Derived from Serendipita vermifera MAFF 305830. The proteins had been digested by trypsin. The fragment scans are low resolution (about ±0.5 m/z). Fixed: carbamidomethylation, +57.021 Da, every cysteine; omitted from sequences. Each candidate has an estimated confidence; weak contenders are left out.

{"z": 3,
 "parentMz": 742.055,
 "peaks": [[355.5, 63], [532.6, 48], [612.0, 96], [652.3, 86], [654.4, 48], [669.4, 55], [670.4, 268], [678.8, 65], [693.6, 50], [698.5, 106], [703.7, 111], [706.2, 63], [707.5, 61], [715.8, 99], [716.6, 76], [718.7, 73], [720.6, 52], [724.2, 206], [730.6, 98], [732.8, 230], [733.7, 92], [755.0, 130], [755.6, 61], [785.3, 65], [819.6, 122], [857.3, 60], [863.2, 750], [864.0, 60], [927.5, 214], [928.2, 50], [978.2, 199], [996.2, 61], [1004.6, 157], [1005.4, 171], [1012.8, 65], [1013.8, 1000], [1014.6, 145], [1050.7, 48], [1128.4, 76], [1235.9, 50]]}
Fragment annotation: y6 at 698.5, y17^2 at 819.6, y18^2 +S at 863.2, y20^2 +TE at 978.2, y21^2 +A at 1013.8, b21^2 at 996.2, y12-H2O^2 at 612.0, y21-H2O^2 at 1004.6, y21-H2O^3 at 670.4, y16^2 or b17-H2O^2 at 755.0, b10 or y19^2 at 927.5
Proposed peptide: VVATESEPGGGVTVSGVDHVLSK, 90%
Intensity explained: 56% | Protein match: Putative peroxiredoxin (M408DRAFT_331519, A0A0C3AZZ3) | Order not fixed by the main ion series: T4-E5, E7-V17, D18-L21, S22-K23